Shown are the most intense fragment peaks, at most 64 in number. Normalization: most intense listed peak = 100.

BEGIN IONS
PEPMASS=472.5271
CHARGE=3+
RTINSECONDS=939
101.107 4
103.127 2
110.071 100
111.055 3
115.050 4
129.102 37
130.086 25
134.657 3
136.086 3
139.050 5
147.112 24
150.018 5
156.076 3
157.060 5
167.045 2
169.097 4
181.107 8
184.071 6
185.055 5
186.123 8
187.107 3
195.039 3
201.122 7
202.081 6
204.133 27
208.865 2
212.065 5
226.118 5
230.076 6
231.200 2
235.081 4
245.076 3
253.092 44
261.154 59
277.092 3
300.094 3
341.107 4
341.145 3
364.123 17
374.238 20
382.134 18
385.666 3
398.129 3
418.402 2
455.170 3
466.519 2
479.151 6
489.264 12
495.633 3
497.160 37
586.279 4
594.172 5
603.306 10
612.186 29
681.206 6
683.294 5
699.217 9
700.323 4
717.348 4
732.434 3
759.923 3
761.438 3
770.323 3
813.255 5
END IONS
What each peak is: 147.112 y1 +K; 204.133 y2 +G; 261.154 y3 +G; 374.238 y4 +L; 489.264 y5 +D; 603.306 y6 +N; 717.348 y7 +N; 253.092 b2 +HD; 382.134 b3 +E; 497.160 b4 +D; 612.186 b5 +D; 699.217 b6 +S; 813.255 b7 +N; 129.102 y1-H2O; 130.086 y1-NH3; 186.123 y2-H2O; 187.107 y2-NH3; 586.279 y6-NH3; 700.323 y7-NH3; 235.081 b2-H2O; 364.123 b3-H2O; 479.151 b4-H2O; 594.172 b5-H2O; 681.206 b6-H2O; 341.107 b6-H2O²⁺; 398.129 b7-H2O²⁺; 466.519 precursor-H2O³⁺; 115.050 int GG; 184.071 int SN-H2O; 202.081 int SN; 230.076 int ND; 245.076 int DE; 101.107 imm(K); 110.071 imm(H)
Call: HDEDDSNNDLGGK (very strong, 99%)
Mods: none
Molecular formula: C54H82N18O27
Monoisotopic mass: 1414.5597 Da
Error: -0.1 ppm
Bond coverage: 11 of 12
From protein: BMA-CNX-1, isoform a (bma-cnx-1, A0A0H5SQ26)
Position in protein: 32-44
Taxon: Brugia malayi
Measured neutral mass: 1414.559 Da
Residues whose order the peaks leave open: H1-D2

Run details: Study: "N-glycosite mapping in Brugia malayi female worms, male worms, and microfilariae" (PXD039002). Sample source (organism): Brugia malayi. Sample conditions: material: whole worms; time: adult male; treatment: PNGase F deglycosylation in 18O water; extract: total tryptic peptides (no enrichment). Peptides were generated by digestion with trypsin. Run on Q Exactive.